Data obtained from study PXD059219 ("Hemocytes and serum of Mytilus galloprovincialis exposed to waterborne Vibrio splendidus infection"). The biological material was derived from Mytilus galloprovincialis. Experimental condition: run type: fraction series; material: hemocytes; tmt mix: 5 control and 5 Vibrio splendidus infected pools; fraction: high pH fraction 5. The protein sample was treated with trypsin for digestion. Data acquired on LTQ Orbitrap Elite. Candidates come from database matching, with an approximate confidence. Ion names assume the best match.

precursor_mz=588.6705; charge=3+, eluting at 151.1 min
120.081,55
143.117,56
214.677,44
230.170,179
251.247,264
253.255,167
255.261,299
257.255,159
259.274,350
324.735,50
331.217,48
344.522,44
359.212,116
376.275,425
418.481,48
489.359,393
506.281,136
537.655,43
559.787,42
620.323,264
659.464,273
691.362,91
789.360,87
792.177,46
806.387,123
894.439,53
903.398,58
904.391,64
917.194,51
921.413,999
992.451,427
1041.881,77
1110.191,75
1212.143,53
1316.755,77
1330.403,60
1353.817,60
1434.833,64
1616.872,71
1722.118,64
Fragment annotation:
  376.275 y1 +K(tmt)
  489.359 y2 +L
  659.464 y4 +AV
  359.212 b1 +(tmt)-E
  506.281 b2 +F
  620.323 b3 +N
  691.362 b4 +A
  806.387 b5 +D
  921.413 b6 +D
  992.451 b7 +A
  789.360 b5-NH3
  903.398 b6-H2O
  904.391 b6-NH3
  331.217 a1
  120.081 Imm-F
  230.170 cleaved tag
Top candidate: (tmt)-EFNADDAIAVLK(tmt) 99%
Modified residues: a TMT 6/10/11-plex tag on the N-terminus and a TMT 6/10/11-plex tag on K12
Formula: C74[13C]8H132N16[15N]2O24
Monoisotopic mass: 1762.9871 Da
Precursor mass error: +1.5 ppm
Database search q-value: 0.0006
Protein match: Heterogeneous nuclear ribonucleoprotein R (MGAL_10B033442, A0A8B6EPK5)